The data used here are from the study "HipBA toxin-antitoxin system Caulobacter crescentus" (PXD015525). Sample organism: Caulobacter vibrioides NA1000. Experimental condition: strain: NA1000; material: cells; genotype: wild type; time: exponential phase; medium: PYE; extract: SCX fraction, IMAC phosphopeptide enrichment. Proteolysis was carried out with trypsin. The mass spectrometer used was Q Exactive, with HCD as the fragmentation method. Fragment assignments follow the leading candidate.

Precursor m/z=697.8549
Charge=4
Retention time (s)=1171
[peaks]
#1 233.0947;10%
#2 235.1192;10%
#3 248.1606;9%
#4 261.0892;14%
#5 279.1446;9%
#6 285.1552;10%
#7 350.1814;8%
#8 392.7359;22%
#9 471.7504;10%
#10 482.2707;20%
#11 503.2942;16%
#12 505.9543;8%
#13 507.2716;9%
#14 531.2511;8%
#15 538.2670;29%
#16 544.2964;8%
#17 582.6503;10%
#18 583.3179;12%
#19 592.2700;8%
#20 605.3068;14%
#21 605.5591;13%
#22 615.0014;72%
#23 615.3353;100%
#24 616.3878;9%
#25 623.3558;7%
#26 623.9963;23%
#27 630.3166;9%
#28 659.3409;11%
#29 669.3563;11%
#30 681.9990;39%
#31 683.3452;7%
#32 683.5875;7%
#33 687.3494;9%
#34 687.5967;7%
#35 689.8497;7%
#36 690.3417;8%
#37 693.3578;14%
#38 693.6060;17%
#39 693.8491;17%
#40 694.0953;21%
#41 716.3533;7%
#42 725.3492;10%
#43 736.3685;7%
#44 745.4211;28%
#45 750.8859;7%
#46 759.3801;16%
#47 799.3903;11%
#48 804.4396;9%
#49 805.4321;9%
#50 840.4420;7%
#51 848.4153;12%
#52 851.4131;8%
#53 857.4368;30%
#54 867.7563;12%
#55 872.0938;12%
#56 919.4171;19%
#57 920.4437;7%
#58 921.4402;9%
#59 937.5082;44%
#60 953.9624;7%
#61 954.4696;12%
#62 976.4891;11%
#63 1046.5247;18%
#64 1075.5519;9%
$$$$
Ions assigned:
  503.2942 y5
  538.2670 b9 2+
  544.2964 y10 2+
  623.9963 y17 3+
  659.3409 y12 2+
  681.9990 b18 3+
  693.3578 prec-H2O 4+
  693.6060 prec-H2O 4+ isotope
  736.3685 b13 2+
  745.4211 y7
  759.3801 y14 2+
  848.4153 b23 3+
  851.4131 b15 2+
  857.4368 y16 2+
  872.0938 b24 3+
  919.4171 b8
Top candidate: GLAENRYDRPVAETERADEIGSIAR
Posterior probability: 90%
PTMs: none | Molecular formula: C116H190N38O42 | Calculated monoisotopic mass: 2787.3900 Da | Mass error: +0.2 ppm | Bond coverage: 9 of 24 | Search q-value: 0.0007 | Residues the ladder does not order: G1-D8, P10-V11, A12-E13, T14-E15, R16-D18, E19-I20, G21-I23